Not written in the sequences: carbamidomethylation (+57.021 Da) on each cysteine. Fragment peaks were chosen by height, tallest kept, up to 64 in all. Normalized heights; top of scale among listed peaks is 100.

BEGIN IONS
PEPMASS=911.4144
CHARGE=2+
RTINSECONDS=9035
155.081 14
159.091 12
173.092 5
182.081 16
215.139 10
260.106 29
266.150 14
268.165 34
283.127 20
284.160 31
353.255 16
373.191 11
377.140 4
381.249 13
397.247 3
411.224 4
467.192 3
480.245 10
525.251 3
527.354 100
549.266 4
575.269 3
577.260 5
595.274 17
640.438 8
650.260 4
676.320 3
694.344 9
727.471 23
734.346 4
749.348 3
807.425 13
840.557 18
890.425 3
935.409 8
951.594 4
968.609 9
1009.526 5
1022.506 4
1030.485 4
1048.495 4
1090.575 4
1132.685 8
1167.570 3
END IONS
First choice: VCIFNDWLTSTMATY (fairly confident)
PTMs: only the fixed ones
Chemical formula: C82H120N18O25S2
Theoretical neutral mass: 1820.8113 Da
Error: +1.6 ppm
Share of listed intensity explained: 20%
Bond coverage: 6 of 14
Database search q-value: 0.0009
Residues whose order the peaks leave open: V1-C2, F4-W7, T9-A13
Peak identities: 182.081 is y1, 283.127 is y2, 260.106 is b2, 373.191 is b3, 935.409 is b7, 1048.495 is b8, 467.192 is y4-H2O, 1030.485 is b8-H2O, 159.091 is immonium W

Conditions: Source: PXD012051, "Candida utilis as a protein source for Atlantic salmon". Source species: Salmo salar. Plasma diluted to 40 µg protein, in-solution trypsin digestion, ZipTip C18 cleanup; nanoLC on 50 cm Acclaim PepMap C18 coupled to Q Exactive, DDA top-10 HCD, label-free MS1 quantification with MaxQuant. Sample details: material: blood plasma. Digestion of the proteins employed trypsin. Note that the instrument was Q Exactive.